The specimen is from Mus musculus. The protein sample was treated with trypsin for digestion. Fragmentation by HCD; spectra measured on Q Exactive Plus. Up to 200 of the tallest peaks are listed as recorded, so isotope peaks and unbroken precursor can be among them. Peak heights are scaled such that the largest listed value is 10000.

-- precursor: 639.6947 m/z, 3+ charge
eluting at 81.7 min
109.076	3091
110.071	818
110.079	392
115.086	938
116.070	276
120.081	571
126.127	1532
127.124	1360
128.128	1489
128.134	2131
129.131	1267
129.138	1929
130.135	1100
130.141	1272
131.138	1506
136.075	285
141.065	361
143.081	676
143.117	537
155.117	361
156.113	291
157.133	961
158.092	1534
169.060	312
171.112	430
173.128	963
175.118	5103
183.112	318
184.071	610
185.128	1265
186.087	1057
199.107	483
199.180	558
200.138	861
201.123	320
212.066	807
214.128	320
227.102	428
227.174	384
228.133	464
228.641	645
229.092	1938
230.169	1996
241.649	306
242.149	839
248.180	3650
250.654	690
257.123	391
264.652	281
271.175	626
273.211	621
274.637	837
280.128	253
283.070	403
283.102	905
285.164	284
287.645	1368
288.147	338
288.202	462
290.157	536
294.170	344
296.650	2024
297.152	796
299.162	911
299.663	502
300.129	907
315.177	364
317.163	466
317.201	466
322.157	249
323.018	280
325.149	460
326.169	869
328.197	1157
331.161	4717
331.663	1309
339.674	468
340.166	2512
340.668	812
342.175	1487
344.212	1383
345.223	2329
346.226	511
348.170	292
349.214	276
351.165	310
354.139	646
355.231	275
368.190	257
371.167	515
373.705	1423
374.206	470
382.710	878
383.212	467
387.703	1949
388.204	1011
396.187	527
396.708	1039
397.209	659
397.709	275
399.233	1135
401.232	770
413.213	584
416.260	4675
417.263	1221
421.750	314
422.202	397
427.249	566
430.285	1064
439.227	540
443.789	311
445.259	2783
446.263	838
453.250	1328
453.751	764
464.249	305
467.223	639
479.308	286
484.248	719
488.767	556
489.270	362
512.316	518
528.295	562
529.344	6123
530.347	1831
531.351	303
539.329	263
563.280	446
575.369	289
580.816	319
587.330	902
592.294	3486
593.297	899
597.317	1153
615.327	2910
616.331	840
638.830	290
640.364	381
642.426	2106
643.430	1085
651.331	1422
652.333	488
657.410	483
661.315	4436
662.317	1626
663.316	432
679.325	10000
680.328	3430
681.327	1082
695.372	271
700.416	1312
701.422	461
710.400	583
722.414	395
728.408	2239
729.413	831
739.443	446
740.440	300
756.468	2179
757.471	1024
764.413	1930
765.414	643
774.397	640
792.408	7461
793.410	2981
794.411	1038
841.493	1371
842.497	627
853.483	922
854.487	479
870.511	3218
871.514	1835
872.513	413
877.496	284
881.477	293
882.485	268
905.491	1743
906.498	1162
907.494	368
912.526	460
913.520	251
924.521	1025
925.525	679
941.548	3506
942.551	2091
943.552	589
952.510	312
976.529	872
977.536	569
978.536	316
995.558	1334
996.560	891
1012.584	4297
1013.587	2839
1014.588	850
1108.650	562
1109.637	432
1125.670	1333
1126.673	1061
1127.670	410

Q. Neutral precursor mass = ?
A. Computed: 1916.062 Da. Method: (m/z − 1.00728) × 3.

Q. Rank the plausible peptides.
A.
1. (tmt)-NTM(ox)SLLAANNLLAGLR (0.99)

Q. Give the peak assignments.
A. {"175.118": "y1", "288.202": "y2", "345.223": "y3", "416.260": "y4", "529.344": "y5", "642.426": "y6", "756.468": "y7", "870.511": "y8", "941.548": "y9", "1012.584": "y10", "1125.670": "y11", "344.212": "b1", "445.259": "b2", "592.294": "b3", "679.325": "b4", "792.408": "b5", "905.491": "b6", "976.529": "b7", "158.092": "y1-NH3", "271.175": "y2-NH3", "328.197": "y3-NH3", "399.233": "y4-NH3", "512.316": "y5-NH3", "739.443": "y7-NH3", "853.483": "y8-NH3", "924.521": "y9-NH3", "995.558": "y10-NH3", "1108.650": "y11-NH3", "427.249": "b2-H2O", "528.295": "b3-CH4SO", "615.327": "b4-CH4SO", "661.315": "b4-H2O", "728.408": "b5-CH4SO", "774.397": "b5-H2O", "841.493": "b6-CH4SO", "912.526": "b7-CH4SO", "651.331": "a4", "764.413": "a5", "877.496": "a6", "115.086": "internal AA-CO", "143.081": "internal AA", "143.117": "internal GL-CO", "157.133": "internal LA-CO", "171.112": "internal GL", "173.128": "internal SL-CO", "183.112": "internal SL-H2O", "185.128": "internal LA", "186.087": "internal AN", "199.180": "internal LL-CO", "200.138": "internal NL-CO", "201.123": "internal SL", "227.174": "internal LL", "228.133": "internal NL", "229.092": "internal NN", "242.149": "internal LAG", "257.123": "internal AAN", "300.129": "internal ANN", "342.175": "internal NNL", "355.231": "internal LLAG", "371.167": "internal AANN", "413.213": "internal ANNL", "230.169": "cleaved tag", "126.127": "reporter ion", "127.124": "reporter ion", "128.128": "reporter ion", "128.134": "reporter ion", "129.131": "reporter ion", "129.138": "reporter ion", "130.135": "reporter ion", "130.141": "reporter ion", "131.138": "reporter ion", "346.226": "y3 13C", "417.263": "y4 13C", "446.263": "b2 13C", "530.347": "y5 13C", "531.351": "y5 13C2", "593.297": "b3 13C", "616.331": "b4-CH4SO 13C", "643.430": "y6 13C", "652.333": "a4 13C", "662.317": "b4-H2O 13C", "663.316": "b4-H2O 13C2", "680.328": "b4 13C", "681.327": "b4 13C2", "729.413": "b5-CH4SO 13C", "740.440": "y7-NH3 13C", "757.471": "y7 13C", "765.414": "a5 13C", "793.410": "b5 13C", "794.411": "b5 13C2", "842.497": "b6-CH4SO 13C", "854.487": "y8-NH3 13C", "871.514": "y8 13C", "872.513": "y8 13C2", "906.498": "b6 13C", "907.494": "b6 13C2", "925.525": "y9-NH3 13C", "942.551": "y9 13C", "943.552": "y9 13C2", "977.536": "b7 13C", "978.536": "b7 13C2", "996.560": "y10-NH3 13C", "1013.587": "y10 13C", "1014.588": "y10 13C2", "1126.673": "y11 13C", "1127.670": "y11 13C2"}

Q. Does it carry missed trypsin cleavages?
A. No.

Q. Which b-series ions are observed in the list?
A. b1, b2, b3, b4, b5, b6 and b7.